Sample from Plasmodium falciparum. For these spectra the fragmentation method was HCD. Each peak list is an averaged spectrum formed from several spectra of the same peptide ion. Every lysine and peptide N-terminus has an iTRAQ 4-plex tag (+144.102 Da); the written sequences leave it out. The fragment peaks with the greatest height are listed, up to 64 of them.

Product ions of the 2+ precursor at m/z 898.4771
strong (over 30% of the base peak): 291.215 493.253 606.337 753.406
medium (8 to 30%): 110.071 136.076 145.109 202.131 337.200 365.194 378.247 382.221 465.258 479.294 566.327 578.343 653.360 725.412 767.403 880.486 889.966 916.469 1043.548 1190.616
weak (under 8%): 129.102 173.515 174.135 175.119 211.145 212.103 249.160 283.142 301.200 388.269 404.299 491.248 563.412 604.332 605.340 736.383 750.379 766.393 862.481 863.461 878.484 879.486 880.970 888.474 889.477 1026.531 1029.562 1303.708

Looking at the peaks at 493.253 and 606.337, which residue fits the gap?
The observed gap, 113.084, agrees with the residue mass of leucine or isoleucine (L/I), 113.084.

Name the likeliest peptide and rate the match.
{"GYQLFYLNSSTSK": "99%"}

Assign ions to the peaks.
immonium Y (136.076) | intact tag (145.109) | a1 (174.135) | b1 (202.131) | y1 (291.215) | a2 (337.200) | b2 (365.194) | y2 (378.247) | a3 (465.258) | y3 (479.294) | b3 (493.253) | y4 (566.327) | a4 (578.343) | b4 (606.337) | y5 (653.360) | a5 (725.412) | b5-NH3 (736.383) | y6-NH3 (750.379) | b5 (753.406) | y6 (767.403) | y7-H2O (862.481) | y7-NH3 (863.461) | y7 (880.486) | a6 (888.474) | p-H2O++ (889.477) | p-NH3++ (889.966) | b6 (916.469) | y8-NH3 (1026.531) | b7 (1029.562) | y8 (1043.548) | y9 (1190.616) | y10 (1303.708)

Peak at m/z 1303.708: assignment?
At m/z 1303.708: y10, corresponding to the last 10 residues (LFYLNSSTSK), charge 1+.

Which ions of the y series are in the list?
y1, y2, y3, y4, y5, y6, y7, y8, y9 and y10.

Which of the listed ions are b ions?
b1, b2, b3, b4, b5, b6 and b7.